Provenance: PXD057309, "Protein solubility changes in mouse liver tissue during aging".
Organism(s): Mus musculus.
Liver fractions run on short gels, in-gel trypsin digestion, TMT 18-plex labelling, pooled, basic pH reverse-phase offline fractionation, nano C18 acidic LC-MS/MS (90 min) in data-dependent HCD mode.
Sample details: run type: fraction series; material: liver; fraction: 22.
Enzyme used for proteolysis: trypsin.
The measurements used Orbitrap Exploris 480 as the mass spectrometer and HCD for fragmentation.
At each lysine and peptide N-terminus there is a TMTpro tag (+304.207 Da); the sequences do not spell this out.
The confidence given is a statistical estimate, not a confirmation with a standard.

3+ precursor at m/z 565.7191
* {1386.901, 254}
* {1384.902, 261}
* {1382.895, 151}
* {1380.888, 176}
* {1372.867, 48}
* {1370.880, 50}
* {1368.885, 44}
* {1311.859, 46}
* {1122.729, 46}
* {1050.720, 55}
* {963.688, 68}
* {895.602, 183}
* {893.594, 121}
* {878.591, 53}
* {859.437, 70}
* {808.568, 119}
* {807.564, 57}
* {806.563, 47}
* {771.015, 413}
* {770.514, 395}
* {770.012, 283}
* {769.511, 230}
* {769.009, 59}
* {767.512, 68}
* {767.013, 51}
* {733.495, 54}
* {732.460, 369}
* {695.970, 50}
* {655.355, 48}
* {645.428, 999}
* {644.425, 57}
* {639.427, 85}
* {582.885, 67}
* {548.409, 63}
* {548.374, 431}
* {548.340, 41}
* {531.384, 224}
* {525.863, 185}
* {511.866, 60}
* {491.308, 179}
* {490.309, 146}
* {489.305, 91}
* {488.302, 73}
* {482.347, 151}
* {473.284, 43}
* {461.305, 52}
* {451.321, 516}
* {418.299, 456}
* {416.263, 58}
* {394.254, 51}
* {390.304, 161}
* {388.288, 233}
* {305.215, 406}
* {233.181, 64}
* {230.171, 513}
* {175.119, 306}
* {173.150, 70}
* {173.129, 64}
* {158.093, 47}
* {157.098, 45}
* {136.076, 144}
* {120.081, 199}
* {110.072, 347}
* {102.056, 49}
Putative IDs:
- LLKSPPK (almost certain)
Monoisotopic mass: 1694.1276 Da
Precursor mass error: +4.6 ppm
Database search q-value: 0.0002
From protein: Interferon-induced, double-stranded RNA-activated protein kinase (Eif2ak2, Q03963)
Protein positions: 160-166
Residues whose order the peaks leave open: none
Ions assigned: y3 = 645.43 | y1 = 451.32 | b1 = 418.30 | y2 = 548.37 | cleaved tag = 305.22 | y4 = 732.46 | b2 = 531.38 | b4(2+) = 525.86 | a1 = 390.30 | b3(2+) = 482.35 | y6(2+) = 639.43 | b3 = 963.69 | y5(2+) = 582.89 | b4 = 1050.72